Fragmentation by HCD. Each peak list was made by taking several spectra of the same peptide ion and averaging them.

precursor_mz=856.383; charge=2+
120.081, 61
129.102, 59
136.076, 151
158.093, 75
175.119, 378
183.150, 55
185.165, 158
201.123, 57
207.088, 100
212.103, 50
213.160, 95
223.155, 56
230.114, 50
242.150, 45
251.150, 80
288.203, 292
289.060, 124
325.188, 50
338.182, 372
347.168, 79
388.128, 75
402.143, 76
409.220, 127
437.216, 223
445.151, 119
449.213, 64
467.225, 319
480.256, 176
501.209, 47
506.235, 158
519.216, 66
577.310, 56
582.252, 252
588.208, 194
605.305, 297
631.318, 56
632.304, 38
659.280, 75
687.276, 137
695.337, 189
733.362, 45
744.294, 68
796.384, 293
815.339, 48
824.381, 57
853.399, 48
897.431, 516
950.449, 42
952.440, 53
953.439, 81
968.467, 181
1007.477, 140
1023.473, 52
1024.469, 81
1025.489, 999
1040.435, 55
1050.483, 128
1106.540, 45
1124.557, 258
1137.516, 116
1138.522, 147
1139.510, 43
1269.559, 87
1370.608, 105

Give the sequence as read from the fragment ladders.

Taking the precursor at m/z 856.383 with its charge of 2+, we get a neutral mass of 1710.751 Da.

y ladder from the C-terminus, baseline water + proton = 19.018:
y1 175.119: +156.101 = R
y2 338.182: +163.063 = Y
y3 467.225: +129.043 = E
y4 582.252: +115.027 = D
y5 695.337: +113.085 = L/I
y6 796.384: +101.047 = T
y7 897.431: +101.047 = T
y8 968.467: +71.036 = A
y9 1025.489: +57.022 = G
y10 1124.557: +99.068 = V
Mass difference, last y ion to MH+: 587.20 = a gap (residues unknown)

Here is the b series, read from the N-terminus and starting from a proton (1.007):
b? 437.216: +436.209 = a gap (residues unknown)
b? 588.208: +150.992 = C(+47.98)
b? 687.276: +99.068 = V
b? 744.294: +57.018 = G
b? 815.339: +71.045 = A

Reading, N- to C-terminus: [gap 436.209]C[Trioxidation]VGATTLDEYR (unresolved stretches are given as masses). Leu and Ile weigh the same, so both are written L.

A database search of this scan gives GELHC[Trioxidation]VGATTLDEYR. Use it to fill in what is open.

436.209: GELH, 436.207 by calculation
The whole peptide comes to 1710.752 Da, against 1710.751 measured.

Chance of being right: 99%
Assignments: [(136.076, "imm(Y)"), (158.093, "y_1-NH3"), (175.119, "y_1"), (212.103, "internal GAT-H2O"), (223.155, "internal LH-CO"), (230.114, "internal GAT"), (251.150, "internal LH"), (289.060, "internal HC[Trioxidation]"), (338.182, "y_2"), (388.128, "internal HC[Trioxidation]V"), (402.143, "internal LHC[Trioxidation]"), (409.220, "a_4"), (437.216, "b_4"), (445.151, "internal HC[Trioxidation]VG"), (449.213, "y_3-H2O"), (467.225, "y_3"), (501.209, "internal LHC[Trioxidation]V"), (582.252, "y_4"), (588.208, "b_5"), (659.280, "a_6"), (687.276, "b_6"), (695.337, "y_5"), (744.294, "b_7"), (796.384, "y_6"), (815.339, "b_8"), (897.431, "y_7"), (950.449, "y_8-H2O"), (968.467, "y_8"), (1007.477, "y_9-H2O"), (1025.489, "y_9"), (1106.540, "y_10-H2O"), (1124.557, "y_10")]